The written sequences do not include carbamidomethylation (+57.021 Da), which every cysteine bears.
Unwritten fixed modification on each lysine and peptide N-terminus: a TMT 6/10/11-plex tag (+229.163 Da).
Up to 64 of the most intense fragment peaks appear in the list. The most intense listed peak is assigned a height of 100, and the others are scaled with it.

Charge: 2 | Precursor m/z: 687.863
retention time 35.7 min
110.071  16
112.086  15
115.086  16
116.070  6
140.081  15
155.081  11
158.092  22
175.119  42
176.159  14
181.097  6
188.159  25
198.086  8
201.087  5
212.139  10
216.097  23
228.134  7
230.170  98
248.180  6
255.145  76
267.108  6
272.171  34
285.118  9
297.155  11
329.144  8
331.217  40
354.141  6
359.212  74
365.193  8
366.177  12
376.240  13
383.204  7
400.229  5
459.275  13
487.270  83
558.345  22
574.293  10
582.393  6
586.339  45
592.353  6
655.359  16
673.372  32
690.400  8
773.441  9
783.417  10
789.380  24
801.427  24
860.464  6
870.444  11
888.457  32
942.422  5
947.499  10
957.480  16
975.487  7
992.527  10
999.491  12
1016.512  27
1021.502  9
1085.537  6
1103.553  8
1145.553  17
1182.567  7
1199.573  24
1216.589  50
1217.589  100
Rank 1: EQVSQSSQPR
Match confidence: 0.99
PTMs: only the fixed ones
Matched intensity: 66%
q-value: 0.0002
Protein: Specifically androgen-regulated gene protein (SARG, Q9BW04)
Residues: 171-180
Organism: Homo sapiens
Measured neutral mass: 1373.711 Da
What each peak is: 175.12: y1 | 272.17: y2 | 400.23: y3 | 574.29: y5 | 789.38: y7 | 1016.51: y9 | 359.21: b1 | 487.27: b2 | 586.34: b3 | 673.37: b4 | 801.43: b5 | 888.46: b6 | 975.49: b7 | 1103.55: b8 | 158.09: y1-NH3 | 255.15: y2-NH3 | 383.20: y3-NH3 | 999.49: y9-NH3 | 655.36: b4-H2O | 783.42: b5-H2O | 870.44: b6-H2O | 957.48: b7-H2O | 1085.54: b8-H2O | 331.22: a1 | 459.28: a2 | 558.35: a3 | 860.46: a6 | 947.50: a7 | 198.09: internal SQ-H2O | 216.10: internal SQ | 228.13: internal QV | 112.09: Imm-R-NH3 | 230.17: intact tag

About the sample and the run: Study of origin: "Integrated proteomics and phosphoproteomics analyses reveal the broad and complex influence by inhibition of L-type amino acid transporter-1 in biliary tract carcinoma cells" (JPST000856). The specimen is from Homo sapiens. The sample: strain: KKU-213; material: biliary tract cancer cells; extract: whole proteome. Digestion was done with trypsin. The experiment used Q Exactive as its mass spectrometer.